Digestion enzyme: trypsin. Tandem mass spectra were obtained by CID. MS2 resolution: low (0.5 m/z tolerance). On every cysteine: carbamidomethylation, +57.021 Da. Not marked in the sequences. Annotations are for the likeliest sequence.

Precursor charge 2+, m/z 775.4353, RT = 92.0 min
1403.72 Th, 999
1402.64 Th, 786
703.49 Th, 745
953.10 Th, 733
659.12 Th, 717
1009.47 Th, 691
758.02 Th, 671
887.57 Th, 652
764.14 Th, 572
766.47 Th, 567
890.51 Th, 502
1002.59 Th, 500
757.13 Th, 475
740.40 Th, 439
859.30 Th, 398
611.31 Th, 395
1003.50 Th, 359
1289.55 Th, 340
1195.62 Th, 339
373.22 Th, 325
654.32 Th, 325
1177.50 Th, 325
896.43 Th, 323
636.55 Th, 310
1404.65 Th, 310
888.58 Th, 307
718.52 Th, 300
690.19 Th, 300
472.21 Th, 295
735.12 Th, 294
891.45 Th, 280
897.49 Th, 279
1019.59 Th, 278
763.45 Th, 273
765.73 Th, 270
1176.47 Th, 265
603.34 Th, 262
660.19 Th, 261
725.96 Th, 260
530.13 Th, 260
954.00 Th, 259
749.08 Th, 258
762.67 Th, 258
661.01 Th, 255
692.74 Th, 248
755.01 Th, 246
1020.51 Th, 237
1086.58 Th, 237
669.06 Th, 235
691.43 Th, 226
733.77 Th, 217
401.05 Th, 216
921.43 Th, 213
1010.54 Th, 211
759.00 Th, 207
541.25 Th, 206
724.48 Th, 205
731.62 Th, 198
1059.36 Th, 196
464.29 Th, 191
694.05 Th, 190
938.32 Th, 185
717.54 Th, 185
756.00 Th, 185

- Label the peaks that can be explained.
  y4: 464.29
y5: 611.31
y6: 724.48
y8: 896.43
y9: 1009.47
y11: 1195.62
y13++: 703.49
b6: 541.25
b7: 654.32
b11: 1086.58
b14: 1403.72
b10-H2O: 921.43
prec-H2O++: 766.47
y9 isotope: 1010.54
b14 isotope: 1404.65

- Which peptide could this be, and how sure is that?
  GSPISVLDGIFFAVK
How sure: 0.99

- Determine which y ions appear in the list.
  y4, y5, y6, y8, y9, y11 and y13.

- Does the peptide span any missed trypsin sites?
  The peptide contains none.

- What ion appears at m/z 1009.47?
  Ion: y9. m/z: 1009.47. Corresponds to the last 9 residues (LDGIFFAVK), charge 1+.

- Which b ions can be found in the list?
  b6, b7, b11 and b14.